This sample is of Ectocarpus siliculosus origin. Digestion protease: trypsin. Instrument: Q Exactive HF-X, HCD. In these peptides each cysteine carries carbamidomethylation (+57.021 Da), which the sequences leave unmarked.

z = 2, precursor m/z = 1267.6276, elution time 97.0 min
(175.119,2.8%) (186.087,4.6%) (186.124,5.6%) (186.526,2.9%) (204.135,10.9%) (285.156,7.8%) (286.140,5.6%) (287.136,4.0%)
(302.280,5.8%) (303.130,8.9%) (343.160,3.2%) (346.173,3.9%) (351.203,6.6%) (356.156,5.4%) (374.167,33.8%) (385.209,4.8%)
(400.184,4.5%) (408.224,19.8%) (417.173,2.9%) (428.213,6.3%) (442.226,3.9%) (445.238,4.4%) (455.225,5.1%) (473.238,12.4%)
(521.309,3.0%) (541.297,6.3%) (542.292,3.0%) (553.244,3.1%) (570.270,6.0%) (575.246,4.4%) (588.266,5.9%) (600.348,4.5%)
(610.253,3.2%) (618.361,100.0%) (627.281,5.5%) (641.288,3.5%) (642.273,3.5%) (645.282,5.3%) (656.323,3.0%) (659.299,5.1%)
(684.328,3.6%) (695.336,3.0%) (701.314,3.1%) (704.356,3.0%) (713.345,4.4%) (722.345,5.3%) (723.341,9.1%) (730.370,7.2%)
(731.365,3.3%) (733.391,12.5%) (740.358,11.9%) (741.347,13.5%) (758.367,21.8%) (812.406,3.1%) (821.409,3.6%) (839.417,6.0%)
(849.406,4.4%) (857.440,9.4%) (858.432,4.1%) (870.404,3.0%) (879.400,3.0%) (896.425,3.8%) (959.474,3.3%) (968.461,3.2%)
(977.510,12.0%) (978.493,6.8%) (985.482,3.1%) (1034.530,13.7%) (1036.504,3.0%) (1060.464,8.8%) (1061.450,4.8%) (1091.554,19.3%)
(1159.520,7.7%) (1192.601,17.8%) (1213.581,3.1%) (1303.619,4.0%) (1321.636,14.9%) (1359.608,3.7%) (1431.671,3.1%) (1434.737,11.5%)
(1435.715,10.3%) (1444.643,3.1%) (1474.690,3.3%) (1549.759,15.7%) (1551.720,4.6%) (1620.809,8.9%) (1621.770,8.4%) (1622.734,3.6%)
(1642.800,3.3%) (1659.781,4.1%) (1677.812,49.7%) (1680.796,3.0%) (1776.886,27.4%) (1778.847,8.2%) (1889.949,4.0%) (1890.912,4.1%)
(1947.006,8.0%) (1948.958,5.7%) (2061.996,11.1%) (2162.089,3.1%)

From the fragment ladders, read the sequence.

The precursor sits at m/z 1267.6276 with charge 2+, so the neutral mass is 2533.241 Da.

Start at 19.018 (water plus a proton) and follow the y series from the C-terminus:
y2 204.135: +185.117 = tentatively G + K, order unknown
y3 351.203: +147.068 = F
y4 408.224: +57.021 = G
y5 521.309: +113.085 = L/I
y6 618.361: +97.052 = P
y7 733.391: +115.030 = D
y9 977.510: +244.119 = tentatively F + P, or L/I + M, order unknown
y10 1034.530: +57.020 = G
y11 1091.554: +57.024 = G
y12 1192.601: +101.047 = T
y13 1321.636: +129.035 = E
y14 1434.737: +113.101 = L/I
y15 1549.759: +115.022 = D
y16 1620.809: +71.050 = A
y17 1677.812: +57.003 = G
y18 1776.886: +99.074 = V
y20 1947.006: +170.120 = tentatively A + V, or G + L/I, order unknown
Mass difference, last y ion to MH+: 587.24 = a gap that this step does not resolve

Take a proton (1.007) as the start and read the b series from the N-terminus:
b ion 303.130: +302.123 = a gap that this step does not resolve
b ion 374.167: +71.037 = A
b ion 473.238: +99.071 = V
b ion 588.266: +115.028 = D
b ion 645.282: +57.016 = G
b ion 758.367: +113.085 = L/I
b ion 857.440: +99.073 = V
b ion 985.482: +128.042 = tentatively Q, or A + G, order unknown

Result: <gap 302.123>AVDGLVGADLETGG<gap 244.119>DPLGF<gap 185.117>, incomplete where a mass is shown. Leu and Ile weigh the same, so both are written L.

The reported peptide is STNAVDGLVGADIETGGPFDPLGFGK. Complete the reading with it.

STN weighs 302.123, for the gap of 302.123.
PF weighs 244.121, for the gap of 244.119.
GK weighs 185.116, for the gap of 185.117.
Its calculated mass is 2533.234 Da, and the precursor gives 2533.241.

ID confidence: 99%
Fragment matches:
  618.361 y6
  1677.812 y17
  374.167 b4
  1776.886 y18
  758.367 b8
  408.224 y4
  1091.554 y11
  1192.601 y12
  1549.759 y15
  1321.636 y13
  1034.530 y10
  741.347 b8-17
  733.391 y7
  473.238 b5
  977.510 y9
  740.358 b8-18
  1434.737 y14
  2061.996 y21
  204.135 y2
  857.440 b9
  303.130 b3
  1620.809 y16
  1947.006 y20
  285.156 internal NAV
  730.370 a8
  351.203 y3
  839.417 y17^2+
  588.266 b6
  186.124 y2-18
  286.140 internal AVD
  627.281 b7-18
  356.156 b4-18
  645.282 b7
  455.225 b5-18
  385.209 internal VDGL
  186.087 internal NA
  400.184 internal NAVD
  445.238 a5
  1659.781 y17-18
  1303.619 y13-18
  287.136 internal TNA
  1889.949 y19
  346.173 a4
  343.160 internal AVDG
  968.461 b11-17
  985.482 b11
  521.309 y5